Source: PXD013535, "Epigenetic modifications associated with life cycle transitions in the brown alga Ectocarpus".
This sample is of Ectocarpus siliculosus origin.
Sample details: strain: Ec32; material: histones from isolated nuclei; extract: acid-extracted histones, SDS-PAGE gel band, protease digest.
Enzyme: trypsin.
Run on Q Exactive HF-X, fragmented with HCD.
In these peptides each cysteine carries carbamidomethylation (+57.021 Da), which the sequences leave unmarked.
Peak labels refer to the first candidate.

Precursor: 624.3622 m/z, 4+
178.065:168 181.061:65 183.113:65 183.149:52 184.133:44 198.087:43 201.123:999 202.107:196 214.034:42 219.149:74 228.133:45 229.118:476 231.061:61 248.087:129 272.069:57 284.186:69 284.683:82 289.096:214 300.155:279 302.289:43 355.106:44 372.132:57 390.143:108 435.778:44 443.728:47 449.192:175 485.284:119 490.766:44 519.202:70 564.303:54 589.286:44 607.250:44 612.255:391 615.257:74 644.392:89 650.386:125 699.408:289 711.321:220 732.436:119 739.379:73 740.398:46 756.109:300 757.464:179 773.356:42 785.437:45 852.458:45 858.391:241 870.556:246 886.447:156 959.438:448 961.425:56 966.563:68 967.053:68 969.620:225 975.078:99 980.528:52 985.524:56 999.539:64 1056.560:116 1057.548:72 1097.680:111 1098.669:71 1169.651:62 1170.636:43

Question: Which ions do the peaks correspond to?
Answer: 644.392 is y5+; 757.464 is y6+; 870.556 is y7+; 435.778 is y7++; 969.620 is y8+; 1097.680 is y9+; 975.078 is y18++; 650.386 is y18+++; 699.408 is y19+++; 732.436 is y20+++; 756.109 is y21+++; 229.118 is b2+; 300.155 is b3+; 485.284 is b9++; 1170.636 is b12+; 966.563 is y18-NH3++; 201.123 is a2+; 228.133 is int. NI

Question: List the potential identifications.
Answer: DLAVFPVRASGGNIQVLINRNLK, very strong, 99%

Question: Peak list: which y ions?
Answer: y5, y6, y7, y8, y9, y18, y19, y20 and y21.

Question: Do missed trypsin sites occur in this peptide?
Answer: The chain stayed uncut after R8 and R20, which makes 2.

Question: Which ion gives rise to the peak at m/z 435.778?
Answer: The ion observed at m/z 435.778 is y7++. It represents the last 7 residues (LINRNLK), charge 2+.

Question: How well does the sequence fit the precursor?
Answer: A theoretical m/z of 624.3618 puts the error at +0.7 ppm.